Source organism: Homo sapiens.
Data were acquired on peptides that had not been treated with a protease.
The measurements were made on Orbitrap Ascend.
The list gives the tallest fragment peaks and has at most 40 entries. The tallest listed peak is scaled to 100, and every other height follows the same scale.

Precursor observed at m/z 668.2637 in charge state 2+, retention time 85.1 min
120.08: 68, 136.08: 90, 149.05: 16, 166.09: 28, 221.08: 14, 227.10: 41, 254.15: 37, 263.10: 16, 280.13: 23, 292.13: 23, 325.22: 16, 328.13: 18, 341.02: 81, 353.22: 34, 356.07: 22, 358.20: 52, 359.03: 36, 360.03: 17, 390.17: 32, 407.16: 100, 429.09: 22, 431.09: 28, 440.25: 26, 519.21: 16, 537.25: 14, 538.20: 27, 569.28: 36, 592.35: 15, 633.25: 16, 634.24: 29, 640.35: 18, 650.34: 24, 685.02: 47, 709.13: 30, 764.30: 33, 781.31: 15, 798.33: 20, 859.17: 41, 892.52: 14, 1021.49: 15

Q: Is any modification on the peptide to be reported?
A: The answer is no.

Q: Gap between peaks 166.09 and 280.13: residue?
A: The residue mass of asparagine (N) is 114.04, which matches the gap of 114.04.

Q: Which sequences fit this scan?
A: YQDMPEYENF [0.99]

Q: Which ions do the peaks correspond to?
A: y1 at 166.09; y2 at 280.13; y6 at 798.33; b2 at 292.13; b3 at 407.16; b4 at 538.20; b6 at 764.30; y2-NH3 at 263.10; y6-NH3 at 781.31; internal PEY at 390.17; internal PEYE at 519.21; internal PEYEN at 633.25; imm(F) at 120.08; imm(Y) at 136.08

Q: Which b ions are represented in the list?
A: b2, b3, b4 and b6.

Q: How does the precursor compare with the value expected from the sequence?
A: The calculated m/z comes out at 668.2635, for an error of +0.2 ppm.

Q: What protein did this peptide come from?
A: Protein transport protein Sec23A (SEC23A, Q15436), residues 672 to 681 (other genes whose proteins hold it: 1).

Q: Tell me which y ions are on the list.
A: y1, y2 and y6.